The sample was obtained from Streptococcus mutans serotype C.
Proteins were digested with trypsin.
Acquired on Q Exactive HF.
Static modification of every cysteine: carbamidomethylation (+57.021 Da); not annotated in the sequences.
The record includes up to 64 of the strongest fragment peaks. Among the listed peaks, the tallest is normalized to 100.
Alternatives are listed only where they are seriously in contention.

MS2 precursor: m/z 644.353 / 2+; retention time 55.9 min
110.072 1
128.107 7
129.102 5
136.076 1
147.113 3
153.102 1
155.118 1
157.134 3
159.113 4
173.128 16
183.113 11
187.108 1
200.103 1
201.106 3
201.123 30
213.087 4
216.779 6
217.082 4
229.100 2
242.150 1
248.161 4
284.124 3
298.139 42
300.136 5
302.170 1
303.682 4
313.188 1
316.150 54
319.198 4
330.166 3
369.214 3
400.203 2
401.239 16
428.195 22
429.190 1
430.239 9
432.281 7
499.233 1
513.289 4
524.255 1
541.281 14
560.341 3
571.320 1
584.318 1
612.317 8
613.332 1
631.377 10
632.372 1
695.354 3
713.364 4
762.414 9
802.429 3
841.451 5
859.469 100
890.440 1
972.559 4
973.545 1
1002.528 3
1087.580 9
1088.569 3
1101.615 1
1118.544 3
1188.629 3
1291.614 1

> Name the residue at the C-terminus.
K, that is, lysine.

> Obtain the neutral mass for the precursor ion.
1286.691 Da, calculated as (m/z − 1.00728) × 2.

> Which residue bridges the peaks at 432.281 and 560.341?
Observed difference: 128.060. Matching residue: glutamine (Q). Residue mass: 128.059.

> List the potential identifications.
VTDIPMAQIATK [0.99]

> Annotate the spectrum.
859.469 is y8, 316.150 is b3, 298.139 is b3-H2O, 201.123 is b2, 428.195 is int(PMAQ), 173.128 is a2, 541.281 is int(PMAQI), 183.113 is b2-H2O, 631.377 is y6, 430.239 is y8^2, 762.414 is y7, 1087.580 is y10, 612.317 is int(PMAQIA), 432.281 is y4, 300.136 is int(PMA), 129.102 is y1-H2O, 217.082 is int(TD), 972.559 is y9, 319.198 is y3, 248.161 is y2, 560.341 is y5, 330.166 is int(TDI), 147.113 is y1, 1188.629 is y11, 201.106 is int(PM-CO), 229.100 is int(PM), 313.188 is int(AQI), 302.170 is y3-NH3, 200.103 is int(AQ), 242.150 is int(QI)

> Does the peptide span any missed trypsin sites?
No missed sites.

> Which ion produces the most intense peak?
At m/z 859.469: y8, corresponding to the last 8 residues (PMAQIATK), charge 1+.

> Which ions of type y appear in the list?
y1, y2, y3, y4, y5, y6, y7, y8, y9, y10 and y11.

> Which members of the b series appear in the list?
b2 and b3.